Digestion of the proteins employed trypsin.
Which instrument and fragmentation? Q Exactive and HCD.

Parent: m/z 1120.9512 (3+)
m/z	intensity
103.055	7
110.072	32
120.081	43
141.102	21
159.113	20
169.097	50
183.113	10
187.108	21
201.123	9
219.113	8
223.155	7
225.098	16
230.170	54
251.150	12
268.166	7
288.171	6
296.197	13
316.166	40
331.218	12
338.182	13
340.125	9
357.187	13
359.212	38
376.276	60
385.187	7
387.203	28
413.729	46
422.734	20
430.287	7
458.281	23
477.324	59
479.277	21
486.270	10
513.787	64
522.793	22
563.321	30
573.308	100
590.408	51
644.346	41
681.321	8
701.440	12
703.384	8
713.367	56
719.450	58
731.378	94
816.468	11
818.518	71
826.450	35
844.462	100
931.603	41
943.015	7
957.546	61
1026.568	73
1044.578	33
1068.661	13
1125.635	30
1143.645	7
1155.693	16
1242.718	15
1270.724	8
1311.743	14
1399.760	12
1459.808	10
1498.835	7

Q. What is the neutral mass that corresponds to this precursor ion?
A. First m/z − 1.00728, then × 3: 3359.832 Da.

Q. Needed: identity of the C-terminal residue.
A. Lysine [K].

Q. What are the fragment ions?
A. 376.276 is y1 +K[TMT6plex]; 477.324 is y2 +T; 590.408 is y3 +L; 719.450 is y4 +E; 818.518 is y5 +V; 931.603 is y6 +L; 1068.661 is y7 +H; 1155.693 is y8 +S; 1270.724 is y9 +D; 1399.760 is y10 +E; 1498.835 is y11 +V; 943.015 is y15(2+); 359.212 is b1 +[TMT6plex]-E; 458.281 is b2 +V; 573.308 is b3 +D; 644.346 is b4 +A; 731.378 is b5 +S; 844.462 is b6 +L; 957.546 is b7 +L; 1044.578 is b8 +S; 1143.645 is b9 +V; 1242.718 is b10 +V; 701.440 is y4-18; 713.367 is b5-18; 826.450 is b6-18; 1026.568 is b8-18; 1125.635 is b9-18; 1311.743 is b11-18; 331.218 is a1; 430.287 is a2; 703.384 is a5; 816.468 is a6; 141.102 is internal-PA-28; 159.113 is internal-SV-28; 169.097 is internal-PA; 183.113 is internal-SL-18; 187.108 is internal-SV; 201.123 is internal-SL; 219.113 is internal-AF; 223.155 is internal-HL-28; 225.098 is internal-SH; 251.150 is internal-HL; 316.166 is internal-FPA; 338.182 is internal-SHL; 340.125 is internal-DSH; 387.203 is internal-PAFA; 486.270 is internal-PAFAV; 110.072 is Imm-H; 120.081 is Imm-F; 230.170 is cleaved tag

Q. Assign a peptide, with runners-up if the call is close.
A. [TMT6plex]-EVDASLLSVVSFPAFAVEDSHLVELTK[TMT6plex]
Estimated probability: 99%
Also possible: none